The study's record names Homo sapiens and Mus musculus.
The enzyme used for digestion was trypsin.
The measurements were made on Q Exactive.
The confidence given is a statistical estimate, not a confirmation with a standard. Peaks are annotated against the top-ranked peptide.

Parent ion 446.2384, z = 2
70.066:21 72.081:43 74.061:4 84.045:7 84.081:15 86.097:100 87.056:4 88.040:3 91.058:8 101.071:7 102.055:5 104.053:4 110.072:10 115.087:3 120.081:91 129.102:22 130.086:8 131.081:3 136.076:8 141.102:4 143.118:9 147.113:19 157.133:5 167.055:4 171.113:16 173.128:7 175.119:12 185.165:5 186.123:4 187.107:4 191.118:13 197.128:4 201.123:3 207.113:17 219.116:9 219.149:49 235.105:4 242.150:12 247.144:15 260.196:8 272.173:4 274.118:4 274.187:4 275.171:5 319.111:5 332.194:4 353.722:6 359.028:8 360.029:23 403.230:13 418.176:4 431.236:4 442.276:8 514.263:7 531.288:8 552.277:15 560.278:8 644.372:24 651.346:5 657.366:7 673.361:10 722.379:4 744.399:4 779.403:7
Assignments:
y1 +R: 175.119
y3 +QQ: 431.236
y4 +E: 560.278
y5 +L: 673.361
y6 +A: 744.399
b2 +FA: 219.116
b3 +L: 332.194
a2: 191.118
immonium E-H2O: 84.045
immonium L/I: 86.097
immonium Q: 101.071
immonium E: 102.055
immonium F: 120.081
Peptide matches: {"FALEQQR": 0.98}
Modified residues: none | Formula: C39H62N12O12 | Calculated mass: 890.4610 Da | Precursor error: +1.4 ppm | Intensity explained: 35% | Cleavages seen: 5 of 6 | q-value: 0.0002 | Measured neutral mass: 890.462 Da
Probably mixed in: FVIQGAGAK, 2+, precursor 445.76. Ions: y1 147.113, b2 247.144, y3 275.171, y5 403.230, y6 531.288, y7 644.372